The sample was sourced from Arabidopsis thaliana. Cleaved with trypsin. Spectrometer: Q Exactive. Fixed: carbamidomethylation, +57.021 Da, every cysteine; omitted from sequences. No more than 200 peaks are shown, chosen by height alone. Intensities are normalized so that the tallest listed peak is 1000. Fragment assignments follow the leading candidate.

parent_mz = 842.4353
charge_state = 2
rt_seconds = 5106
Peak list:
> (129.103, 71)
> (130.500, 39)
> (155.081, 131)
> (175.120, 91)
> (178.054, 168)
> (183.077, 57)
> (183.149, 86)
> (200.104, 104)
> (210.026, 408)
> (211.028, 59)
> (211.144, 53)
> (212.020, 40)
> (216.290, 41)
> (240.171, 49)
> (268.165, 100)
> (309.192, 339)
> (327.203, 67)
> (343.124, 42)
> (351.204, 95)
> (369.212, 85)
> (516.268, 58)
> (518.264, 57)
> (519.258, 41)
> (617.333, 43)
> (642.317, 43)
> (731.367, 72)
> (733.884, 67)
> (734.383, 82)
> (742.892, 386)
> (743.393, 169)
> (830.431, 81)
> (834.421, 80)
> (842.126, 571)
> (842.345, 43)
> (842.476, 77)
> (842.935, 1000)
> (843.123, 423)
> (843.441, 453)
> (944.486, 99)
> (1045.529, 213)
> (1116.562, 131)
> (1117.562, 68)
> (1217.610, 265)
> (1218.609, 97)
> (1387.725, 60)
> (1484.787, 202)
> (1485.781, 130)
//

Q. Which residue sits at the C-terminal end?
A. Arginine, i.e. R.

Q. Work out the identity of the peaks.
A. 175.12 -> y1; 518.26 -> y4; 617.33 -> y5; 731.37 -> y6; 830.43 -> y7; 944.49 -> y8; 1045.53 -> y9; 1116.56 -> y10; 1217.61 -> y11; 1387.73 -> y13; 1484.79 -> y14; 742.89 -> y14^2+; 200.10 -> b2; 733.88 -> y14-H2O^2+; 734.38 -> y14-NH3^2+; 183.08 -> b2-NH3; 155.08 -> int PG; 268.17 -> int PGL; 369.21 -> int PGLT; 743.39 -> y14^2+ iso1; 1117.56 -> y10 iso1; 1218.61 -> y11 iso1; 1485.78 -> y14 iso1

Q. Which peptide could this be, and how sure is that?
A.
1. AQPGLTATNVNVDEVR (very high, 99%)

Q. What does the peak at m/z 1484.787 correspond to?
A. At m/z 1484.787: y14, corresponding to the last 14 residues (PGLTATNVNVDEVR), charge 1+.